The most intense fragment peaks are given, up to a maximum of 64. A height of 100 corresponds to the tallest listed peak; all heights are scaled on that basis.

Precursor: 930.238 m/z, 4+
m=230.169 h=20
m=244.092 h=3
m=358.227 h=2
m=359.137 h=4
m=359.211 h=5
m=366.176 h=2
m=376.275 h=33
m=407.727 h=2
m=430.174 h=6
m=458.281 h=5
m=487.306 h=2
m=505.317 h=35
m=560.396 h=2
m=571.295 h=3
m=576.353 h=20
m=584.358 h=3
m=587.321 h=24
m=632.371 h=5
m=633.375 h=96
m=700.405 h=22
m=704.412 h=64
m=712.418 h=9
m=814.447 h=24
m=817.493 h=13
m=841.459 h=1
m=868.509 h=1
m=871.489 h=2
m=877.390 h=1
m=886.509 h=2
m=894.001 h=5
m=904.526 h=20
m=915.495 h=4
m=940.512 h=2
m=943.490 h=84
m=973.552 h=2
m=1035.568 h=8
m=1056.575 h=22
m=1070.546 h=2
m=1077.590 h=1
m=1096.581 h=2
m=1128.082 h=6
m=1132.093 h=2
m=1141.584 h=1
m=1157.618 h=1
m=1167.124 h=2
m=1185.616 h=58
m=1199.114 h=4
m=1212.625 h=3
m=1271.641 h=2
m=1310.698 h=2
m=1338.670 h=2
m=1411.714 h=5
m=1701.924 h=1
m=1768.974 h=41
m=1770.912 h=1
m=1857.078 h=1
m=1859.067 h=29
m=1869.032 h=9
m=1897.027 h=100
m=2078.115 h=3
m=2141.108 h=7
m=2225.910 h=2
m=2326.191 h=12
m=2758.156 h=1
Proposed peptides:
#1 (+229.16)-EVELNELEPEK(+229.16)QPM(+15.99)NAASGAAMSLAGAEK(+229.16) (99%)
Modifications: a TMT 6/10/11-plex tag on the N-terminus, a TMT 6/10/11-plex tag on K11, oxidation on M14 and a TMT 6/10/11-plex tag on K29
Chemical formula: C150[13C]12H268N37[15N]3O54S2
Calculated mass: 3716.9210 Da
Intensity explained: 90%
Cleavages seen: 23 of 28
Taxon: Homo sapiens
Observed mass: 3716.923 Da
Residues the ladder does not order: P9-E10, P13-M14, S18-A21
Peak identities:
230.169  intact tag
244.092  int. NE
359.137  int. PM(+15.99)N
359.211  b1
376.275  y1
430.174  int. PM(+15.99)NA
458.281  b2
487.306  y2-18
505.317  y2
576.353  y3
584.358  int. PEK(+229.16)
587.321  b3
633.375  y4
700.405  b4
704.412  y5
712.418  int. PEK(+229.16)Q
814.447  b5
817.493  y6
886.509  y7-18
904.526  y7
915.495  a6
940.512  b12-17(2+)
943.490  b6
1035.568  y8
1056.575  b7
1128.082  b15(2+)
1157.618  a8
1185.616  b8
1199.114  b17(2+)
1411.714  b10
1768.974  b11
1869.032  a12
1897.027  b12
2141.108  b14
2326.191  b16

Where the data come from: The sample originates from Homo sapiens. Recorded for this sample: strain: hiPSC-derived retinal pigment epithelium (from IMR-90 fibroblast iPSCs); material: cells. Digestion was done with trypsin. The measurements were made on Q Exactive. Note that fragments of known charge are reported as if singly charged.